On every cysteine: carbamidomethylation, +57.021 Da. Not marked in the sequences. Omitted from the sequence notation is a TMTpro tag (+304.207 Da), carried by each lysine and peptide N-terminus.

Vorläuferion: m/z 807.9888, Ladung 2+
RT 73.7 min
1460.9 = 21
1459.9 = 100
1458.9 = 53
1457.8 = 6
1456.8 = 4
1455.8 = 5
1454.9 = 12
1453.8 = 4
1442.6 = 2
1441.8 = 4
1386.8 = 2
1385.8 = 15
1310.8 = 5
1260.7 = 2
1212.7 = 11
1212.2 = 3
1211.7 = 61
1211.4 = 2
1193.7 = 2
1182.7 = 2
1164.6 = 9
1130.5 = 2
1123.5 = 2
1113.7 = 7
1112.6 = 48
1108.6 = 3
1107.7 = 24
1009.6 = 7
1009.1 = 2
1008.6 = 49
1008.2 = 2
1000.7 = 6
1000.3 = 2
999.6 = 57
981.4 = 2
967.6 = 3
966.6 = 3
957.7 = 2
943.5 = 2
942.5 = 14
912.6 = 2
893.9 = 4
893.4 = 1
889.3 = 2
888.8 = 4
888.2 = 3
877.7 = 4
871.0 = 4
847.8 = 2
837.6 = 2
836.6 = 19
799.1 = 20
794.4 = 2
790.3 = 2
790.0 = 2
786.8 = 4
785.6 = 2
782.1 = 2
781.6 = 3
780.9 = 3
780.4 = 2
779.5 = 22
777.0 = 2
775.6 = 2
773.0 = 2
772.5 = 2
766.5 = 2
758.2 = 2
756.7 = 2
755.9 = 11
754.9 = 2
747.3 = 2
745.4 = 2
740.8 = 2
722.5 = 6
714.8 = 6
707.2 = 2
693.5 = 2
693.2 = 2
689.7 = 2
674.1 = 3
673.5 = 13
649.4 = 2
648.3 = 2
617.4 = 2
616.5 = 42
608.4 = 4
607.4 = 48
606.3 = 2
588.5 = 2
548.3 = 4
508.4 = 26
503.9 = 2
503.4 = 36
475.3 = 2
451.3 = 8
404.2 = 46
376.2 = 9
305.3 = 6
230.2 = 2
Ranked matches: {"VVLGYGDVGK": "99%"}
Modified residues: only the fixed ones
Share of listed intensity explained: 59%
Cleavage: one end was not made by the enzyme
Assignments: a1 at 376.2; b1 at 404.2; y1 at 451.3; a2 at 475.3; b2 at 503.4; y2 at 508.4; a3 at 588.5; y3 at 607.4; y3 isotope at 608.4; b3 at 616.5; b3 isotope at 617.4; b4 at 673.5; y4 at 722.5; y5 at 779.5; y5 isotope at 780.4; p-H2O++ at 799.1; b5 at 836.6; b5 isotope at 837.6; y6 at 942.5; y6 isotope at 943.5; y7 at 999.6; b7 at 1008.6; b8 at 1107.7; b8 isotope at 1108.6; y8 at 1112.6; y8 isotope at 1113.7; b9 at 1164.6; y9 at 1211.7

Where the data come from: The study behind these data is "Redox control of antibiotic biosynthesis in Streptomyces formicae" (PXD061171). The origin of the sample is Streptomyces formicae. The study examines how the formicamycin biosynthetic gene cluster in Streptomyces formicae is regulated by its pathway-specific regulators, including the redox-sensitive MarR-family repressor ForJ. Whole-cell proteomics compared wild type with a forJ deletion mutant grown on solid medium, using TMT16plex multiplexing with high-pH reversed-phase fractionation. Conditions of this sample: material: whole-cell biomass; medium: SFM agar; time: 5 days growth. For digestion, trypsin was used. Acquisition details: instrument Orbitrap Eclipse, fragmentation CID. Low-resolution MS/MS; allow 0.5 m/z on fragment masses.